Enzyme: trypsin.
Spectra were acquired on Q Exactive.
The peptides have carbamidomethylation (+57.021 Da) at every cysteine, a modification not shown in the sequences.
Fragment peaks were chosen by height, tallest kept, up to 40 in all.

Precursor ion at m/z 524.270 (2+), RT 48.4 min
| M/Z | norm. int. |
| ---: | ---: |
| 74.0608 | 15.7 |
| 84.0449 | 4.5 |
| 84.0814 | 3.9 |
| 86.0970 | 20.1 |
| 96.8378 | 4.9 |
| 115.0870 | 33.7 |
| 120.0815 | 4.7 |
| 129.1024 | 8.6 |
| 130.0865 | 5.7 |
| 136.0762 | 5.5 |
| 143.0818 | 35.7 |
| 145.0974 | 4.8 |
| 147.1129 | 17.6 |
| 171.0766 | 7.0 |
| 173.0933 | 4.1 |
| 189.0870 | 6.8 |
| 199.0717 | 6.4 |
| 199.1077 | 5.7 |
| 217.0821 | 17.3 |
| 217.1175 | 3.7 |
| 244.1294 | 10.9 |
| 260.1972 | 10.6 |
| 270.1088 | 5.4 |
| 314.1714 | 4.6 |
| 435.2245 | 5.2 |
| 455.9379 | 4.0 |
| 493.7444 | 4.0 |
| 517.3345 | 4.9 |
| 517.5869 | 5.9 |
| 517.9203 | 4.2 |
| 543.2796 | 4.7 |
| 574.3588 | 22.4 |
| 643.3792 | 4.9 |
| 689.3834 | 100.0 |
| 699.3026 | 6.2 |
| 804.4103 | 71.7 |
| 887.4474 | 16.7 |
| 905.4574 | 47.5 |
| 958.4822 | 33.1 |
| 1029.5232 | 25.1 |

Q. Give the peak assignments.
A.
* 74.0608 = imm(T)
* 84.0814 = imm(K-NH3)
* 86.0970 = imm(L/I)
* 115.0870 = a2
* 129.1024 = y1-H2O
* 130.0865 = y1-NH3
* 143.0818 = b2
* 145.0974 = int(AT-CO)
* 147.1129 = y1
* 173.0933 = int(AT)
* 189.0870 = int(TD-CO)
* 199.0717 = int(TD-H2O)
* 217.0821 = int(TD)
* 244.1294 = b3
* 260.1972 = y2
* 517.3345 = y5
* 574.3588 = y6
* 689.3834 = y7
* 804.4103 = y8
* 887.4474 = y9-H2O
* 905.4574 = y9
* 958.4822 = y10-H2O

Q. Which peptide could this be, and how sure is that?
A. AATDN(+0.98)GGSLIK
Estimated confidence: 0.99

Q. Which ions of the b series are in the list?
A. b2 and b3.

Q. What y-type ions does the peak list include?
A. y1, y2, y5, y6, y7, y8 and y9.

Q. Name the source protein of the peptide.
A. ATP synthase gamma chain (atpG, Q8ZKW8, Salmonella typhimurium), residues 249 to 259 (other genes whose proteins hold it: 4).